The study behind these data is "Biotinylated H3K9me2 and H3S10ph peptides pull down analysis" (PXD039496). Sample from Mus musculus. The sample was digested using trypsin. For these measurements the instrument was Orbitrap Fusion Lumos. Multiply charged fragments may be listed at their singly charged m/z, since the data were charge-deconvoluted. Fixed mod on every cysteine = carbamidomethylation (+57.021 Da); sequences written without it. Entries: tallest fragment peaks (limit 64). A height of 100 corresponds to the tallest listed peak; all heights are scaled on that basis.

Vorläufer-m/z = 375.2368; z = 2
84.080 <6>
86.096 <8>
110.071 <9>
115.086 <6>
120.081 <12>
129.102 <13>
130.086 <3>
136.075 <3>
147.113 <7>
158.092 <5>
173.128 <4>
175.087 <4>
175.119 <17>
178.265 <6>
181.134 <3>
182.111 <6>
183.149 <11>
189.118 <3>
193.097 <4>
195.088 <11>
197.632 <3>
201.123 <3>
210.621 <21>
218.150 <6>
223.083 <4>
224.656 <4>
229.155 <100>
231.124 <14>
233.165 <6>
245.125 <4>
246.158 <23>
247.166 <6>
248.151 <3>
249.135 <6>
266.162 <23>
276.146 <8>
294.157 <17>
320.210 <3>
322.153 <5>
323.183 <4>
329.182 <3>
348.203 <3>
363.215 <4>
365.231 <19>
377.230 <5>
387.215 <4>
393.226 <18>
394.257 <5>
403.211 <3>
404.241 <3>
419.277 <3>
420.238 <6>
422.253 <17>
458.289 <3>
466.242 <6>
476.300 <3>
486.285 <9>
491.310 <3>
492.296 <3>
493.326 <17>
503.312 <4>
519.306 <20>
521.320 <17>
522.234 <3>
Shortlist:
1. KHGVVPL	probable, 85%
2. anything else	outside chance, 15%
Formula: C35H60N10O8; Precursor mass error: -0.7 ppm; Share of listed intensity explained: 44%; Backbone bonds with an ion: 4 of 6; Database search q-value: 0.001; From protein: Large ribosomal subunit protein eL21 (Rpl21, O09167); Residues: 21-27; Protein's organism: Mus musculus; Measured neutral mass: 748.459 Da; Termini: one end was not made by the enzyme; Order not fixed by the main ion series: K1-H2, P6-L7
Peak identities:
84.080 <6> [imm. K-NH3]
86.096 <8> [imm. L/I]
110.071 <9> [imm. H]
115.086 <6> [?]
120.081 <12> [?]
129.102 <13> [?]
130.086 <3> [?]
136.075 <3> [?]
147.113 <7> [?]
158.092 <5> [?]
173.128 <4> [?]
175.087 <4> [?]
175.119 <17> [?]
178.265 <6> [?]
181.134 <3> [?]
182.111 <6> [?]
183.149 <11> [?]
189.118 <3> [?]
193.097 <4> [?]
195.088 <11> [?]
197.632 <3> [?]
201.123 <3> [?]
210.621 <21> [?]
218.150 <6> [?]
223.083 <4> [?]
224.656 <4> [?]
229.155 <100> [y(2)]
231.124 <14> [?]
233.165 <6> [?]
245.125 <4> [?]
246.158 <23> [?]
247.166 <6> [?]
248.151 <3> [b(2)-H2O]
249.135 <6> [b(2)-NH3]
266.162 <23> [b(2)]
276.146 <8> [?]
294.157 <17> [int(HGV)]
320.210 <3> [?]
322.153 <5> [?]
323.183 <4> [b(3)]
329.182 <3> [?]
348.203 <3> [?]
363.215 <4> [?]
365.231 <19> [?]
377.230 <5> [?]
387.215 <4> [?]
393.226 <18> [int(HGVV)]
394.257 <5> [a(4)]
403.211 <3> [?]
404.241 <3> [b(4)-H2O]
419.277 <3> [?]
420.238 <6> [?]
422.253 <17> [b(4)]
458.289 <3> [?]
466.242 <6> [?]
476.300 <3> [?]
486.285 <9> [?]
491.310 <3> [?]
492.296 <3> [?]
493.326 <17> [a(5)]
503.312 <4> [b(5)-H2O]
519.306 <20> [?]
521.320 <17> [b(5)]
522.234 <3> [?]